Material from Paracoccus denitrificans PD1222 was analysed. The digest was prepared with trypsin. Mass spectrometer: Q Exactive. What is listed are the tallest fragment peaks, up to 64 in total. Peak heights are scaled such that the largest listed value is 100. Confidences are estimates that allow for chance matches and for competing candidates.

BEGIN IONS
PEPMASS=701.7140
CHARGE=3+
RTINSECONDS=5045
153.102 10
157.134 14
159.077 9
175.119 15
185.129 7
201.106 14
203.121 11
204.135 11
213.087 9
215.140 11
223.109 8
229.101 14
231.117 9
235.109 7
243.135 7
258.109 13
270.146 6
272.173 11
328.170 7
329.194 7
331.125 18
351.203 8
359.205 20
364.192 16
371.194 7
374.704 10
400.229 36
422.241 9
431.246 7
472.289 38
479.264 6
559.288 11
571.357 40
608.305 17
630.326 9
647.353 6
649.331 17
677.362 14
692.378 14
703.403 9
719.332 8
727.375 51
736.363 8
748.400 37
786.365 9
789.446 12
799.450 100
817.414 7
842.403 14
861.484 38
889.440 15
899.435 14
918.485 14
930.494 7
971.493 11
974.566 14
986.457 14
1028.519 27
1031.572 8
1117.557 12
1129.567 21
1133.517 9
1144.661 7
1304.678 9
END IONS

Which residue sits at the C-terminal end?
R (arginine).

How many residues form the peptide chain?
A total of 20 residues.

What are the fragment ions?
175.119 is y1 +R, 272.173 is y2 +P, 359.205 is y3 +S, 472.289 is y4 +L, 571.357 is y5 +V, 799.450 is y7 +PM, 400.229 is y7^2, 971.493 is y9 +GD, 1028.519 is y10 +G, 1129.567 is y11 +T, 270.146 is b3 +TPA, 649.331 is b6 +IHE, 748.400 is b7 +V, 374.704 is b7^2, 861.484 is b8 +I, 431.246 is b8^2, 974.566 is b9 +L, 1304.678 is b13, 422.241 is b8-H2O^2, 157.134 is internal AI-CO, 159.077 is internal TG, 185.129 is internal AI, 201.106 is internal PM-CO, 203.121 is internal MV-CO, 213.087 is internal DP, 229.101 is internal PM, 231.117 is internal MV, 328.170 is internal PMV, 331.125 is internal TGGD, 479.264 is internal IHEV, 647.353 is internal PAIHEV

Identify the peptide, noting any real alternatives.
TPAIHEVILTGGDPMVLSPR (99%)
Likely co-fragmented peptide: LTHPDLPDLDFDPATEGPR (3+), giving 215.140 is b2, 329.194 is y3, 559.288 is y5, 630.326 is y6, 677.362 is b6, 727.375 is y7, 842.403 is y8, 889.440 is b8, 1117.557 is b10